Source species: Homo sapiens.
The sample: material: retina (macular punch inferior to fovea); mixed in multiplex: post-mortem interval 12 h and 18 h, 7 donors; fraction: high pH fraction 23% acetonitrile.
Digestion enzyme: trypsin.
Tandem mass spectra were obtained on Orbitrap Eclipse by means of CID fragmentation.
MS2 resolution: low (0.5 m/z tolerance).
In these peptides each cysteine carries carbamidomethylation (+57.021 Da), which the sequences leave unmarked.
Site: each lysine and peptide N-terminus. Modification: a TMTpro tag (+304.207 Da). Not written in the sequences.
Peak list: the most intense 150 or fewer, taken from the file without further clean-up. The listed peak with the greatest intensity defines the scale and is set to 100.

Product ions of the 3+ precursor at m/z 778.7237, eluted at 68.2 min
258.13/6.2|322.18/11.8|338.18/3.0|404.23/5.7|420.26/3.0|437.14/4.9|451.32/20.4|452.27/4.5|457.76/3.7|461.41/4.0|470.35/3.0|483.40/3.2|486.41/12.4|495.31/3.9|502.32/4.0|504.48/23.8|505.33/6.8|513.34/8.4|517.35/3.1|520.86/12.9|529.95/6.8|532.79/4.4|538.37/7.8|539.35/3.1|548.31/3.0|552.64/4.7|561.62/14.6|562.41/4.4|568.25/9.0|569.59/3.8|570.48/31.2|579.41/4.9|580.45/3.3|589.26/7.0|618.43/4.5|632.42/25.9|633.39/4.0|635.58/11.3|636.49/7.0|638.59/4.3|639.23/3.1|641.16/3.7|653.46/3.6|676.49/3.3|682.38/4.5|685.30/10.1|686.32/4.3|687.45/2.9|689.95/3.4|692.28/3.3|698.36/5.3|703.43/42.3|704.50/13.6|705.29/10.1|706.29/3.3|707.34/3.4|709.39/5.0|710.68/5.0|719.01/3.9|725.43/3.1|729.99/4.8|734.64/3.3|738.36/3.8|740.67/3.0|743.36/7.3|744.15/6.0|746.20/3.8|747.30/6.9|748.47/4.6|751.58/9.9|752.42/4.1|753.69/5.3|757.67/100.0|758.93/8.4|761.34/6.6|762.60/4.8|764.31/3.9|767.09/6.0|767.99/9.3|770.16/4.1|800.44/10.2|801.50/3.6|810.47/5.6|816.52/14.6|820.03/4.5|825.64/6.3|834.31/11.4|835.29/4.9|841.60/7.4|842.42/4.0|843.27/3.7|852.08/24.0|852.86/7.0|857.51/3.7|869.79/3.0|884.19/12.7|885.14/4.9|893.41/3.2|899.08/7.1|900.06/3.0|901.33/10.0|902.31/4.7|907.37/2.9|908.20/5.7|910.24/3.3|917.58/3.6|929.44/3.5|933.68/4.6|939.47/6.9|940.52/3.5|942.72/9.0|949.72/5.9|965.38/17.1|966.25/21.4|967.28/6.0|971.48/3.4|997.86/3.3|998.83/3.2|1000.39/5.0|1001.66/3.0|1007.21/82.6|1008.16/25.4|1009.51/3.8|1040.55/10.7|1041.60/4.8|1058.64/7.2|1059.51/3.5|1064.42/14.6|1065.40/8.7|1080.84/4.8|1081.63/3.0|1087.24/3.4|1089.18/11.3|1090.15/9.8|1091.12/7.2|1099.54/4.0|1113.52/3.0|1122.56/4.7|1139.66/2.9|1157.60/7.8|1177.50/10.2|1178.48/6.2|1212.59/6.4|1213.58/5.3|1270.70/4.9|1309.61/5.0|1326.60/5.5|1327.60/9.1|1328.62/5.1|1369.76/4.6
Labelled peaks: 322.18: y2 | 437.14: y3 | 568.25: y4 | 705.29: y5 | 834.31: y6 | 965.38: y7 | 1064.42: y8 | 1177.50: y9 | 767.99: y14(2+) | 816.52: y15(2+) | 852.08: y16(2+) | 966.25: y18(2+) | 404.23: b1 | 517.35: b2 | 632.42: b3 | 703.43: b4 | 800.44: b5 | 857.51: b6 | 971.48: b8 | 486.41: b8(2+) | 1058.64: b9 | 1157.60: b10 | 1270.70: b11 | 1369.76: b12 | 685.30: b12(2+) | 884.19: b15(2+) | 1007.21: b17(2+) | 758.93: y14-H2O(2+) | 1040.55: b9-H2O | 520.86: b9-H2O(2+) | 570.48: b10-H2O(2+) | 633.39: b3 13C | 704.50: b4 13C | 706.29: y5 13C | 801.50: b5 13C | 835.29: y6 13C | 1041.60: b9-H2O 13C | 1059.51: b9 13C | 1065.40: y8 13C | 1178.48: y9 13C
Match: VLDAPGGGSVLVMEHMDM(ox)R (0.99)
Mods: oxidation on M18; Elemental formula: C92[13C]7H165N25[15N]2O31S3; Theoretical neutral mass: 2333.1502 Da; Intensity explained: 42%; Cleavages seen: 16 of 18; From protein: Ketosamine-3-kinase (FN3KRP, Q9HA64); Residues the ladder does not order: M18-R19